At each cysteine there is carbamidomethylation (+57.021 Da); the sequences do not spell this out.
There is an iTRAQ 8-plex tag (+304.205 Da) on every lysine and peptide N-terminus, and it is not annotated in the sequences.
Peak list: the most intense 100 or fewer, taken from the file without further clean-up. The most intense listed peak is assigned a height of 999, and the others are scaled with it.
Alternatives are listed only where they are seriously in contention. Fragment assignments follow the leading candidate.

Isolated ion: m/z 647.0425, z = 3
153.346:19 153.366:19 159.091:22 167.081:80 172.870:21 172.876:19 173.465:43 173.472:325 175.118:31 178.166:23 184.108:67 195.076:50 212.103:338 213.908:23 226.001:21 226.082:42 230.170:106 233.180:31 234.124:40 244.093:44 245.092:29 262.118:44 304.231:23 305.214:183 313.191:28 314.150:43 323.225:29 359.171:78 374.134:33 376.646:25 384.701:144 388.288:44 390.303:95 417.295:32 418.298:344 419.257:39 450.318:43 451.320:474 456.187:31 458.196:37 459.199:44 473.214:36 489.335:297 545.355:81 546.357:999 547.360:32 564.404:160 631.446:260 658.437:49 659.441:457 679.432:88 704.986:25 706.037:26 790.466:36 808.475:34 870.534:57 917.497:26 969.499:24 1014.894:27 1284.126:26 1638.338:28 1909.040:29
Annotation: 451.320 -> y1; 564.404 -> y2; 679.432 -> y3; 808.475 -> y4; 418.298 -> b1; 489.335 -> b2; 546.357 -> b3; 659.441 -> b4; 870.534 -> b6; 790.466 -> y4-H2O; 390.303 -> a1; 631.446 -> a4; 184.108 -> int(PN-CO); 212.103 -> int(PN); 226.082 -> int(NE-H2O); 234.124 -> int(NF-CO); 244.093 -> int(NE); 262.118 -> int(NF); 359.171 -> int(PNF); 473.214 -> int(PNFN); 305.214 -> whole tag; 547.360 -> b3 iso1
Assignment: LAGIPNFNEDIK - 99%
Modified residues: only the fixed ones
Elemental formula: C74[13C]14H143N21[15N]2O25
Error: +1.1 ppm
Cleavages seen: 9 of 11
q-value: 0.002
Protein: Nuclear polyadenylated RNA-binding protein NAB2 (NAB2, P32505)
Protein positions: 18-29
Precursor neutral mass: 1938.106 Da
Order not shown by the fragments: P5-N6, F7-N8

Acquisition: The sample originates from Saccharomyces cerevisiae. Proteolysis was carried out with trypsin. MS2 fragmentation method: HCD.